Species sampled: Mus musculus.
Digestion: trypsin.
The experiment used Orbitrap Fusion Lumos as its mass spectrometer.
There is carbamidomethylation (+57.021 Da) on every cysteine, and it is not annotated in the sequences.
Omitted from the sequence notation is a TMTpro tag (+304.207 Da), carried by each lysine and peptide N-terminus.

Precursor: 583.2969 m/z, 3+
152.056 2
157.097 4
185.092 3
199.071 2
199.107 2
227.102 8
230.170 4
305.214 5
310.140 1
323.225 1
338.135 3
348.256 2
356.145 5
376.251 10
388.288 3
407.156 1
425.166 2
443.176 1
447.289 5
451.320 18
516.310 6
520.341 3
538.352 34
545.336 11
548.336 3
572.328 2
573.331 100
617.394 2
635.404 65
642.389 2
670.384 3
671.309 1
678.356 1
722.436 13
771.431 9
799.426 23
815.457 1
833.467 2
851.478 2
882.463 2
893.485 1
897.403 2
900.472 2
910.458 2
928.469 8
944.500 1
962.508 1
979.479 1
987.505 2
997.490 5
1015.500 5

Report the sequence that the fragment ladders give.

Precursor (3+) at m/z 583.2969: neutral mass 1746.869 Da.

The y ions, taken from the C-terminus, build up from water plus a proton (19.018):
y1 451.320: +432.302 = K(+304.21)
y2 538.352: +87.032 = S
y3 635.404: +97.052 = P
y4 722.436: +87.032 = S
y5 851.478: +129.042 = E
Between the last y ion and the whole peptide (MH+): 896.40 = an unassigned stretch

Reading from the N-terminal end, the b series starts at a proton (1.007):
b1 376.251: +375.244 = A with the terminal +304.21
b2 447.289: +71.038 = A
b? 671.309: +224.020 = an unassigned stretch
b? 897.403: +226.094 = a gap that may be E + P (this step gives no order)

Result: AA(224.020 Da)(226.094 Da)ESPSK, incomplete where a mass is shown.

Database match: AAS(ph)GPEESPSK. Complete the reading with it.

Gap 224.020 -> S(ph)G (224.020)
Gap 226.094 -> PE (226.095)
The whole peptide comes to 1746.869 Da, against 1746.869 measured.

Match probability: 0.99
Interpreted peaks:
- y1, 451.32
- y2, 538.35
- y3, 635.40
- y4, 722.44
- y5, 851.48
- b1, 376.25
- b2, 447.29
- b4, 671.31
- b6, 897.40
- y2-H2O, 520.34
- y3-H2O, 617.39
- y5-H2O, 833.47
- y6-H2O, 962.51
- b3-H3PO4, 516.31
- b4-H3PO4, 573.33
- b5-H3PO4, 670.38
- b6-H3PO4, 799.43
- b7-H3PO4, 928.47
- b8-H3PO4, 1015.50
- a1, 348.26
- internal-SP-CO, 157.10
- internal-SP, 185.09
- internal-PE-CO, 199.11
- internal-PE, 227.10
- internal-PEE-H2O, 338.14
- internal-PEE, 356.15
- internal-PEES, 443.18
- cleaved tag, 305.21